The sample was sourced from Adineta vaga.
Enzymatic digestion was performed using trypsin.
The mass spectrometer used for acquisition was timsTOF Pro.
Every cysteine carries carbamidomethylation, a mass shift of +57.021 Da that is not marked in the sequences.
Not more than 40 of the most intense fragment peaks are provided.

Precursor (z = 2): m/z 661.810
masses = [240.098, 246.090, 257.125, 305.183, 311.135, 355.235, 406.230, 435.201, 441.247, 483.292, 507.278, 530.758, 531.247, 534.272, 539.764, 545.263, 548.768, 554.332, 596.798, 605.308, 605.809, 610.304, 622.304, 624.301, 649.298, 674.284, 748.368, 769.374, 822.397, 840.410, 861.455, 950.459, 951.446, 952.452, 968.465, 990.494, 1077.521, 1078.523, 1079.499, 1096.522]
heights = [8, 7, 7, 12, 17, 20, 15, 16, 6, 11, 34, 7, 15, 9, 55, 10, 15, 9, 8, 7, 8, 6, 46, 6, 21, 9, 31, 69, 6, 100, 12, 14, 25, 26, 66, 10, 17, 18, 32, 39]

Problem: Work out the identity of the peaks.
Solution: y3 (435.201), y4 (534.272), y5 (649.298), y6 (748.368), y7 (861.455), y8 (990.494), y9 (1077.521), b2 (246.090), y9-NH3 2+ (530.758), y9 iso1 (1078.523)

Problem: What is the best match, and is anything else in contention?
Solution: NMSEIVDVCQK, 0.99

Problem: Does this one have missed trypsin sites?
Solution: Count: 0.

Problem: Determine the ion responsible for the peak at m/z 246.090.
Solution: That peak, m/z 246.090, is b2: the first 2 residues (NM), charge 1+.

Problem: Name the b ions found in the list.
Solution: b2.

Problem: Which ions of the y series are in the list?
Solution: y3, y4, y5, y6, y7, y8 and y9.